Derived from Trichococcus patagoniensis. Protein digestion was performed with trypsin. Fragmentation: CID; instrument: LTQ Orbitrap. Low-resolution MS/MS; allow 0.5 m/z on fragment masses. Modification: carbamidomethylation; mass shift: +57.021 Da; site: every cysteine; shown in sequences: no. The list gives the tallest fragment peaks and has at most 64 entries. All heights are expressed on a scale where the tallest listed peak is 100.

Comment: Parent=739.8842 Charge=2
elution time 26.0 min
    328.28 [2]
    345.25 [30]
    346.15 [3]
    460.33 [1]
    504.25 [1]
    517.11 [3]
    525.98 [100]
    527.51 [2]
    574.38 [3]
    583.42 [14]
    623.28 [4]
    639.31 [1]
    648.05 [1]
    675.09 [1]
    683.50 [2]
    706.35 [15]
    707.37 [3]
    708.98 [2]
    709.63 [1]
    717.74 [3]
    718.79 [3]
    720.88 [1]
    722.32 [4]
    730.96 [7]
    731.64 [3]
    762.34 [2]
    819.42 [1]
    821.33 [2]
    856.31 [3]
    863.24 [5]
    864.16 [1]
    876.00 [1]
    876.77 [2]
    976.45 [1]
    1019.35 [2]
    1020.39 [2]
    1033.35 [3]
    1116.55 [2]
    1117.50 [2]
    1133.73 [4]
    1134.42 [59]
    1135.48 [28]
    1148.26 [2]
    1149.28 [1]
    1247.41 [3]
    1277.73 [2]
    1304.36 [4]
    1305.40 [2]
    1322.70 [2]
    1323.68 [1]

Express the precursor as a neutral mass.
Neutral mass: 1477.754 Da; formula: (m/z − 1.00728) × 2.

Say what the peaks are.
| m/z | ion |
|---|---|
| 345.25 | y3 |
| 525.98 | y9^2+ |
| 574.38 | y10-H2O^2+ |
| 583.42 | y10^2+ |
| 623.28 | y5 |
| 730.96 | precursor-H2O^2+ |
| 856.31 | b8 |
| 863.24 | y7-NH3 |
| 864.16 | y7-NH3 M+1 |
| 1033.35 | y9-NH3 |
| 1116.55 | b10-H2O |
| 1134.42 | b10 |
| 1135.48 | b10 M+1 |
| 1247.41 | b11 |
| 1304.36 | b12 |
| 1305.40 | b12 M+1 |

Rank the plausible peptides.
1. LAEDGLTRYDLGR: 99%